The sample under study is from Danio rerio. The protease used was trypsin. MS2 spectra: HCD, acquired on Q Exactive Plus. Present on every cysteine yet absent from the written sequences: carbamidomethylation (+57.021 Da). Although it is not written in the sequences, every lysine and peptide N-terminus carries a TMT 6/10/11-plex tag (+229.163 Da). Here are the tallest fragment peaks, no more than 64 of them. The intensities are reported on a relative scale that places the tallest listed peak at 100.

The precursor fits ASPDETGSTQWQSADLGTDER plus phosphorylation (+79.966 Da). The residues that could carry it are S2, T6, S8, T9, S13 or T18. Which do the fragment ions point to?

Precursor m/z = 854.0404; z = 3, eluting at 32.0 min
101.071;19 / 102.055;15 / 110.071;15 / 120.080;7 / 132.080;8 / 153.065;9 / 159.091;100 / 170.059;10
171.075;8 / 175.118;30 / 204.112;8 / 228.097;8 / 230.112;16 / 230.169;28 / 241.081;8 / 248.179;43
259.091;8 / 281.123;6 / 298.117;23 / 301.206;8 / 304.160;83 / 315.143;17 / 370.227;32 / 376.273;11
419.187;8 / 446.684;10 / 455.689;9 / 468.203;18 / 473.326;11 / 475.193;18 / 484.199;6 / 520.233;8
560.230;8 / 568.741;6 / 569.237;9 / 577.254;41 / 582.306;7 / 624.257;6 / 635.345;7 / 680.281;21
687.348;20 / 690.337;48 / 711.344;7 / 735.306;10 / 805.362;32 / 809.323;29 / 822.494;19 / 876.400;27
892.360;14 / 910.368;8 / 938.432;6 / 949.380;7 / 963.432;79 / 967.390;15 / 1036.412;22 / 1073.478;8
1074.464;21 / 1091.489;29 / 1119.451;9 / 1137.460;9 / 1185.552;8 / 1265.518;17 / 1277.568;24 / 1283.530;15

The modified site is S2, giving AS[Phospho]PDETGSTQWQSADLGTDER. The evidence from b2 at 468.203, b4 at 680.281 and b5 at 809.323 fits S2 and not T6. It is S2, and not S8, that fits b2 at 468.203, b4 at 680.281 and b5 at 809.323. Modification at S2 explains b2 at 468.203, b4 at 680.281 and b5 at 809.323; modification at T9 does not.

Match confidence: 0.99
Fragment ions:
101.071: imm Q
102.055: imm E
159.091: imm W
175.118: y1
230.112: TQ internal
230.169: intact tag
301.206: b1
304.160: y2
315.143: QW internal
370.227: b2-98
419.187: y3
468.203: b2
520.233: y4
560.230: y5-17
577.254: y5
582.306: b4-98
680.281: b4
690.337: y6
711.344: b5-98
805.362: y7
809.323: b5
876.400: y8
892.360: b6-18
910.368: b6
949.380: b7-18
963.432: y9
967.390: b7
1036.412: b8-18
1073.478: y10-18
1074.464: y10-17
1091.489: y10
1137.460: b9-18
1185.552: b10-98
1265.518: b10-18
1277.568: y11
1283.530: b10